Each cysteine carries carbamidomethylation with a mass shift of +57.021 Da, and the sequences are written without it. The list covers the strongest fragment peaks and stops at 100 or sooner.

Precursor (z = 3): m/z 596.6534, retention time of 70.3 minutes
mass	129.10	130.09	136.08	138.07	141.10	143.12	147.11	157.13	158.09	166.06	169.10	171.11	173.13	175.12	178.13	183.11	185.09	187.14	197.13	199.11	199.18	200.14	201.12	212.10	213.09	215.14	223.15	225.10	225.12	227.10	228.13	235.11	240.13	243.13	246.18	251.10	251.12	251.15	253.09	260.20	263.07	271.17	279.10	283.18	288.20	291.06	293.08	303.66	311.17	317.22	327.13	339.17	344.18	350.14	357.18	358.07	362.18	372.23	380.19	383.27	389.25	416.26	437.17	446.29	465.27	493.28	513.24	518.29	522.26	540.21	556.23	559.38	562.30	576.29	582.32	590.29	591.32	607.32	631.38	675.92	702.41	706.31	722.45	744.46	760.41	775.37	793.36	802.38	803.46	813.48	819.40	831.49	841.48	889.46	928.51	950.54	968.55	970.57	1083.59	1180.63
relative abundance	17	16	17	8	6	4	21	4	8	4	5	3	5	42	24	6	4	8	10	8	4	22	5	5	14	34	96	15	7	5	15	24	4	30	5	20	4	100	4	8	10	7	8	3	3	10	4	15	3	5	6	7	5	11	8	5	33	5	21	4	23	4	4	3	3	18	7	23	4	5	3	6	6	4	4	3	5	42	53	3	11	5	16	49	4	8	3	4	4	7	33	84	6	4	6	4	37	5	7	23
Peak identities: 175.12 -> y1 +R | 288.20 -> y2 +L | 389.25 -> y3 +T | 518.29 -> y4 +E | 631.38 -> y5 +I | 744.46 -> y6 +I | 831.49 -> y7 +S | 968.55 -> y8 +H | 1083.59 -> y9 +D | 1180.63 -> y10 +P | 251.15 -> b2 +HL | 380.19 -> b3 +E | 493.28 -> b4 +I | 607.32 -> b5 +N | 819.40 -> b7 +PD | 158.09 -> y1-NH3 | 271.17 -> y2-NH3 | 372.23 -> y3-NH3 | 813.48 -> y7-H2O | 950.54 -> y8-H2O | 362.18 -> b3-H2O | 590.29 -> b5-NH3 | 344.18 -> b6-NH3^2 | 513.24 -> b9-H2O^2 | 223.15 -> a2 | 173.13 -> internal-SI-CO | 183.11 -> internal-SI-H2O | 185.09 -> internal-PD-CO | 187.14 -> internal-TL-CO | 197.13 -> internal-TL-H2O | 200.14 -> internal-IN-CO | 201.12 -> internal-SI | 212.10 -> internal-NP | 213.09 -> internal-PD | 215.14 -> internal-TL | 225.10 -> internal-HS | 225.12 -> internal-LE-H2O | 228.13 -> internal-IN | 243.13 -> internal-LE | 253.09 -> internal-DH | 327.13 -> internal-NPD | 339.17 -> internal-EIN-H2O | 350.14 -> internal-PDH | 357.18 -> internal-EIN | 437.17 -> internal-PDHS
Peptide: HLEINPDHSIIETLR isolated at M+1
Posterior probability: 90%
Competing matches: nothing close
Modifications: none
Theoretical neutral mass: 1785.9373 Da
Intensity explained: 70%
Neutral mass: 1786.938 Da (M+1 peak)

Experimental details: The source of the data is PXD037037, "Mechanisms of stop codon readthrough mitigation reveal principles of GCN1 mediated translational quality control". Species in the dataset: Caenorhabditis elegans and Homo sapiens. The enzyme used for digestion was trypsin. Mass spectrometer: Q Exactive HF. Fragmentation method: HCD.